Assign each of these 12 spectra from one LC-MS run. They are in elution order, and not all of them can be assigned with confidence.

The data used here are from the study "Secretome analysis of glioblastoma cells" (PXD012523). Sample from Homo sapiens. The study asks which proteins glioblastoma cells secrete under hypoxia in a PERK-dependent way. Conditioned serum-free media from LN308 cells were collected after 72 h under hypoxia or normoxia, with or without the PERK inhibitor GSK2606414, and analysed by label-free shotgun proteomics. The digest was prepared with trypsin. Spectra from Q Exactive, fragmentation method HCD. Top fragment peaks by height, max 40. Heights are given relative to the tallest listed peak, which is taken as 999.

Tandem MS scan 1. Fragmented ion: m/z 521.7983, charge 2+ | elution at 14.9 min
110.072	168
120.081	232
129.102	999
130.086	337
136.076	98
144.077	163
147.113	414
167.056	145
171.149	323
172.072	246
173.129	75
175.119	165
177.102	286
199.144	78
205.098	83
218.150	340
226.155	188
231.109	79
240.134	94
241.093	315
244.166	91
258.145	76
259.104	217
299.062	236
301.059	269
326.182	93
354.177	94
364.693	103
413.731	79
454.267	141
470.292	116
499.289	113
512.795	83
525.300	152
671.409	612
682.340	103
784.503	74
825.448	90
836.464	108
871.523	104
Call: (cam)-GGSLPKVEAK
Confidence: favoured
Observed mass: 1041.582 Da
Fragment ions: y1-H2O 129.102 | y1-NH3 130.086 | a2 144.077 | y1 147.113 | b2 172.072 | y2 218.150 | PK internal 226.155 | a3 231.109 | GSL-H2O internal 240.134 | b3-H2O 241.093 | GSL internal 258.145 | b3 259.104 | b4-H2O 354.177 | PKVE internal 454.267 | prec-H2O 2+ 512.795 | PKVEA internal 525.300 | y6 671.409 | b8 825.448 | y8 871.523

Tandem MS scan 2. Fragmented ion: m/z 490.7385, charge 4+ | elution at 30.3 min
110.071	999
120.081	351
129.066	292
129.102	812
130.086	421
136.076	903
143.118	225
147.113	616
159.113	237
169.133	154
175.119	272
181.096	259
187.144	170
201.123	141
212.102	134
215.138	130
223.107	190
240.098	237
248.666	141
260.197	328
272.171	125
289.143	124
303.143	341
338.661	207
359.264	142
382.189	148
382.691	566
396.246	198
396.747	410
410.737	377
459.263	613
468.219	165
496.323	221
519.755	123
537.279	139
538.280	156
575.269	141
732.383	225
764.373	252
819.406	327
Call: QQTQHAVEGD(-h2o)C(cam)DIHVLK
Confidence: outside chance
Other possibilities: QQTQHAVEGDC(cam)D(-h2o)IHVLK, outside chance
Same sequence; the site is what is uncertain.
Observed mass: 1958.925 Da
Fragment ions, assuming the first: immonium H 110.071 | y1-H2O 129.102 | y1-NH3 130.086 | y1 147.113 | b2-NH3 240.098 | y4 2+ 248.666 | y2 260.197 | b5-H2O 2+ 303.143 | b6-H2O 2+ 338.661 | y3 359.264 | b4-H2O 468.219 | y4 496.323 | y9 2+ 519.755 | y10-H2O 2+ 575.269

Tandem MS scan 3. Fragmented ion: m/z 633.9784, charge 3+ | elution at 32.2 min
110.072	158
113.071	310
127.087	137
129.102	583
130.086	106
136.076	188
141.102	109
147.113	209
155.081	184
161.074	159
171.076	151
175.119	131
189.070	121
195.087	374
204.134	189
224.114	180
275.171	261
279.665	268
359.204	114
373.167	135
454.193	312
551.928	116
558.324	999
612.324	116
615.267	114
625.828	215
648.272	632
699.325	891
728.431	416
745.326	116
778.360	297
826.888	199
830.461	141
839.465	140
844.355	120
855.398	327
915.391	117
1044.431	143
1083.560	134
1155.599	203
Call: GHP(ox)GP(ox)P(ox)GPP(ox)GEQGLP(ox)GLAGK
Confidence: favoured
Observed mass: 1898.913 Da
Fragment ions: immonium H 110.072 | GP-CO internal 127.087 | y1-H2O 129.102 | y1-NH3 130.086 | y1 147.113 | GP internal 155.081 | P(ox)G internal 171.076 | b2 195.087 | y2 204.134 | y3 275.171 | y6 2+ 279.665 | b8 2+ 373.167 | P(ox)GP(ox)P(ox)G internal 454.193 | y6 558.324 | b13 2+ 615.267 | b7 648.272 | y8 728.431 | b8 745.326 | y9-NH3 839.465 | b10 915.391 | b11 1044.431 | y12 1155.599

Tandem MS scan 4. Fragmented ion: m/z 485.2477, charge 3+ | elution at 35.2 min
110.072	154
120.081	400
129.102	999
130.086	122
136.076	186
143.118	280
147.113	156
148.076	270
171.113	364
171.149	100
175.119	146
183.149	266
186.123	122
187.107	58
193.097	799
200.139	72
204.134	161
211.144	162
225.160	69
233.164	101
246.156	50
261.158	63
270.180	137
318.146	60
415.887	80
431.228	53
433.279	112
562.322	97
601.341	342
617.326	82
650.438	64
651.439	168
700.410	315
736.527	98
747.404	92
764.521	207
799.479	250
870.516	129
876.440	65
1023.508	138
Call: (cam)-YPLFEGQETGKK
Confidence: probable
Formula: C66H100N16O21
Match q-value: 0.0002
Observed mass: 1452.721 Da
Fragment ions: immonium F 120.081 | y1-H2O 129.102 | y1-NH3 130.086 | immonium Y 136.076 | y1 147.113 | a1 193.097 | b2 318.146 | b3 431.228 | y4 433.279 | y5 562.322 | y11 2+ 617.326 | y7 747.404 | y8 876.440 | y9 1023.508

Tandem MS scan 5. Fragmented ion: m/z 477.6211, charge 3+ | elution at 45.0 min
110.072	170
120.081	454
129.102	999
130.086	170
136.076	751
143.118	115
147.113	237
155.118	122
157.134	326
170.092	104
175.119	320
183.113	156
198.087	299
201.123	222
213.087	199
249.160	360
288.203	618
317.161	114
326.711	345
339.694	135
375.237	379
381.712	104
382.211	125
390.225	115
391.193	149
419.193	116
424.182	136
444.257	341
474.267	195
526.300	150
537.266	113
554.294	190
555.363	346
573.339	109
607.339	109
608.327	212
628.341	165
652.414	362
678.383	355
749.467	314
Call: no peptide assigned
Observed mass: 1429.841 Da

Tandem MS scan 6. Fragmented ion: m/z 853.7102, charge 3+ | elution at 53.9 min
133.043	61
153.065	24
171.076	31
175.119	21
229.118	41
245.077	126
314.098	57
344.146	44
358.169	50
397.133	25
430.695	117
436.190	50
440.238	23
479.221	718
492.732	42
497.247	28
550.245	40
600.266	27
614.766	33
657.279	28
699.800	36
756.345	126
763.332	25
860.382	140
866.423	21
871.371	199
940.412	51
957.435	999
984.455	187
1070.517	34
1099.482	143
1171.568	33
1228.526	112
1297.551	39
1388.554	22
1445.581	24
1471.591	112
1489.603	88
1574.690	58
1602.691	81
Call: (+26)-RGEQC(cam)VDIDEC(cam)TIPPYC(cam)HQR
Confidence: outside chance
Observed mass: 2558.109 Da
Fragment ions: immonium C(cam) 133.043 | y1 175.119 | DI internal 229.118 | DE internal 245.077 | DID internal 344.146 | y6 2+ 430.695 | b7 2+ 436.190 | y3 440.238 | y7 2+ 479.221 | b8 2+ 492.732 | b4 497.247 | b9 2+ 550.245 | y4 600.266 | b10 2+ 614.766 | b5 657.279 | b6 756.345 | y5 763.332 | y6 860.382 | b7 871.371 | y7-NH3 940.412 | y7 957.435 | b8 984.455 | y8 1070.517 | b9 1099.482 | y9 1171.568 | b10 1228.526 | b11 1388.554 | b12-H2O 1471.591 | b12 1489.603 | a13 1574.690 | b13 1602.691

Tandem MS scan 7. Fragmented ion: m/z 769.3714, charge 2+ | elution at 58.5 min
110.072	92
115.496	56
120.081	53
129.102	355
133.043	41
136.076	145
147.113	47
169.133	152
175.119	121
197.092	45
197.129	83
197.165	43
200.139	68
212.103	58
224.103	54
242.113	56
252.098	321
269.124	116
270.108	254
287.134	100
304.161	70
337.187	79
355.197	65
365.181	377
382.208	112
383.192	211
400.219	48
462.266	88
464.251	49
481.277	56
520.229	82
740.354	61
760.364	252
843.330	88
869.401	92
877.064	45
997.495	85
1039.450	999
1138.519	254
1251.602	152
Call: (cam)-QTIVPVC(cam)SYEER
Confidence: outside chance
Observed mass: 1536.728 Da
Fragment ions: immonium C(cam) 133.043 | immonium Y 136.076 | VP-CO internal 169.133 | y1 175.119 | VP internal 197.129 | b2-H2O 269.124 | b2-NH3 270.108 | b2 287.134 | y2 304.161 | b3-H2O 382.208 | b3-NH3 383.192 | b3 400.219 | b4-H2O 481.277 | y8 2+ 520.229 | prec-H2O 2+ 760.364 | y6 843.330 | y8 1039.450 | y9 1138.519 | y10 1251.602

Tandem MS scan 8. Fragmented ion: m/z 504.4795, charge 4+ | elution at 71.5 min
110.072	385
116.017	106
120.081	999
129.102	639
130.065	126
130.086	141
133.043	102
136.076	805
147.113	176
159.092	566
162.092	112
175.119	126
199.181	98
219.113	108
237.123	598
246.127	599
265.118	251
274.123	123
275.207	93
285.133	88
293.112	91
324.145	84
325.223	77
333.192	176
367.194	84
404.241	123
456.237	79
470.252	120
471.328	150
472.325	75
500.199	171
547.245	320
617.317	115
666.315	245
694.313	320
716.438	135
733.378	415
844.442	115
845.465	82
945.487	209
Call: (+26)-YGDNNHSQGVNWFHWK
Confidence: outside chance
Observed mass: 2013.889 Da
Fragment ions: immonium H 110.072 | immonium F 120.081 | y1-H2O 129.102 | y1-NH3 130.086 | immonium Y 136.076 | y1 147.113 | immonium W 159.092 | a1 162.092 | a2 219.113 | FH internal 285.133 | HW internal 324.145 | y2 333.192 | y3 470.252 | b9 2+ 500.199 | y4 617.317

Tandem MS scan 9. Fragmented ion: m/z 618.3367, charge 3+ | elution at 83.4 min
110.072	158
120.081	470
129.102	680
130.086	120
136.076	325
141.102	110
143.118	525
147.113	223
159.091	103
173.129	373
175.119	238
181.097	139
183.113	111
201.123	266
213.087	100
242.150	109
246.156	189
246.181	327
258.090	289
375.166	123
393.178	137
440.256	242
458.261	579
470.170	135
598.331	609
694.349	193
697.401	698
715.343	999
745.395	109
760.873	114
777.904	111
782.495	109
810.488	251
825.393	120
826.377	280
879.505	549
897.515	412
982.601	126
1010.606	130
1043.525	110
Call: (cam)-VRLGDVISIQPC(cam)PDVK
Confidence: favoured
Observed mass: 1851.988 Da
Fragment ions: a1 129.102 | y1-NH3 130.086 | y1 147.113 | IS-CO internal 173.129 | IS-H2O internal 183.113 | IS internal 201.123 | PD internal 213.087 | IQ internal 242.150 | y2 246.181 | PC(cam) internal 258.090 | y4 458.261 | PC(cam)PD internal 470.170 | b5 598.331 | b6 697.401 | y6 715.343 | b7 810.488 | y7-H2O 825.393 | y7-NH3 826.377 | b8-H2O 879.505 | b8 897.515 | a9 982.601 | b9 1010.606 | y9 1043.525

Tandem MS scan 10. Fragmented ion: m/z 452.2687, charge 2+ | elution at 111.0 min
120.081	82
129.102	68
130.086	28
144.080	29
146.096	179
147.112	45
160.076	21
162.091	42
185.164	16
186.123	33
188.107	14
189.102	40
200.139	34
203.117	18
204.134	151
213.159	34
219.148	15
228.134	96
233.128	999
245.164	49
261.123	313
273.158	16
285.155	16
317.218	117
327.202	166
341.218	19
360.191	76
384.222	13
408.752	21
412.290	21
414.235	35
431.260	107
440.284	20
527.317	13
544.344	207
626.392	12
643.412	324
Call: (+26)-SFVLNLGK
Confidence: favoured
Observed mass: 902.523 Da
Fragment ions: immonium F 120.081 | y1-H2O 129.102 | y1-NH3 130.086 | y1 147.112 | VL-CO internal 185.164 | y2-H2O 186.123 | LN-CO internal 200.139 | y2 204.134 | VL internal 213.159 | LN internal 228.134 | a2 233.128 | b2 261.123 | NLG internal 285.155 | y3 317.218 | VLN internal 327.202 | LNL internal 341.218 | b3 360.191 | y4-NH3 414.235 | y4 431.260 | VLNL internal 440.284 | y5-NH3 527.317 | y5 544.344 | y6-NH3 626.392 | y6 643.412

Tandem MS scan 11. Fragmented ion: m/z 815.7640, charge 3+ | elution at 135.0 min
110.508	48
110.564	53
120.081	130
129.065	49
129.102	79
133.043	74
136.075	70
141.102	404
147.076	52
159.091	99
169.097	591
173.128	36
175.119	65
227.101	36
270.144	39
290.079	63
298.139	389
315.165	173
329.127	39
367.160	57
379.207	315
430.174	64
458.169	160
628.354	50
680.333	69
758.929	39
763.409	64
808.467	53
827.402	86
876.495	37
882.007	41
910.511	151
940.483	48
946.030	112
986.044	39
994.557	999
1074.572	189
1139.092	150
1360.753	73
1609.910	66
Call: (+26)-AAEC(cam)PAGFVRPPLIIFSVDGFR
Confidence: probable
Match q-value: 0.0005
Observed mass: 2444.270 Da
Fragment ions: immonium F 120.081 | AG internal 129.065 | immonium C(cam) 133.043 | a2 141.102 | b2 169.097 | y1 175.119 | a3 270.144 | EC(cam) internal 290.079 | b3 298.139 | C(cam)PA internal 329.127 | y3 379.207 | a4 430.174 | b4 458.169 | PAGFVR internal 628.354 | y6 680.333 | y13 2+ 758.929 | y14 2+ 808.467 | y7 827.402 | y15 2+ 882.007 | y16 2+ 910.511 | y8 940.483 | y17 2+ 946.030 | y18-NH3 2+ 986.044 | y18 2+ 994.557 | y19 2+ 1074.572 | y20 2+ 1139.092 | y12 1360.753

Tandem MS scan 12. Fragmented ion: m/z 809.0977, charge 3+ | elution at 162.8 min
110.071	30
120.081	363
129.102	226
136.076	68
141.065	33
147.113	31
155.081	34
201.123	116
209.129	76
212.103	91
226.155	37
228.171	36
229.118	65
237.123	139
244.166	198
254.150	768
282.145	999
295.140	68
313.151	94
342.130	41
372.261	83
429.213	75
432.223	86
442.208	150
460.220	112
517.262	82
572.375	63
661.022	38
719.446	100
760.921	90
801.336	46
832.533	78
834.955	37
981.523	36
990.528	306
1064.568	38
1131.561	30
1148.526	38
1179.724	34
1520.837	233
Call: no confident match
Observed mass: 2424.271 Da